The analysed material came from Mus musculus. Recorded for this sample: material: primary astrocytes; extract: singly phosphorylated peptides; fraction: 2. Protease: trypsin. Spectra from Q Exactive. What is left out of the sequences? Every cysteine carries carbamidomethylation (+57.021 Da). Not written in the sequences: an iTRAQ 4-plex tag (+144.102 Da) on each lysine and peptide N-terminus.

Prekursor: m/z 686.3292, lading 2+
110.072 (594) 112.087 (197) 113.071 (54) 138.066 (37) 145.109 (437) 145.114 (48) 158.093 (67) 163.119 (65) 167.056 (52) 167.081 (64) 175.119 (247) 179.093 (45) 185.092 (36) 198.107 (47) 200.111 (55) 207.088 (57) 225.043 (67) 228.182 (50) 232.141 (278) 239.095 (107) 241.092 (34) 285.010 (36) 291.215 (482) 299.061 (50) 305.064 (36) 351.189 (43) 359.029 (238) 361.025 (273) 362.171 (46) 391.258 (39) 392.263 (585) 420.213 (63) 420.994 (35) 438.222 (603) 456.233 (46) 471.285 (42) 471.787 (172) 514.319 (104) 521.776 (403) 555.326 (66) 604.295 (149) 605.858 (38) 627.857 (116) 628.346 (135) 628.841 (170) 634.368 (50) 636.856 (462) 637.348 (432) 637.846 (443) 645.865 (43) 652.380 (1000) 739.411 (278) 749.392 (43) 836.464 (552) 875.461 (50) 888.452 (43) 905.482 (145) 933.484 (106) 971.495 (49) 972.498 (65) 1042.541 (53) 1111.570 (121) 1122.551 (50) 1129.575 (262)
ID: SHS[Phospho]PSPYTK (99%)
PTMs: phosphorylation on S3
Theoretical neutral mass: 1370.6475 Da
Precursor error: -2.7 ppm
Cleavages seen: 7 of 8
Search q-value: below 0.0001
Protein match: Spermatogenesis-associated protein 6 (Spata6, Q3U6K5)
Location: 215-223
Order not fixed by the main ion series: H2-S3
Marked peaks:
652.380  y4
438.222  b3-H3PO4
110.072  Imm-H
392.263  y2
836.464  y6
291.215  y1
637.846  p-H3PO4++ isotope
145.109  intact tag
637.348  p-H3PO4++
521.776  y8-H3PO4++
232.141  b1
739.411  y5
905.482  y7-H3PO4
555.326  y3
167.081  internal PS-H2O
1042.541  y8-H3PO4
634.368  y4-H2O
362.171  internal PYT
351.189  b2-H2O
305.064  internal HS[Phospho]
185.092  internal PS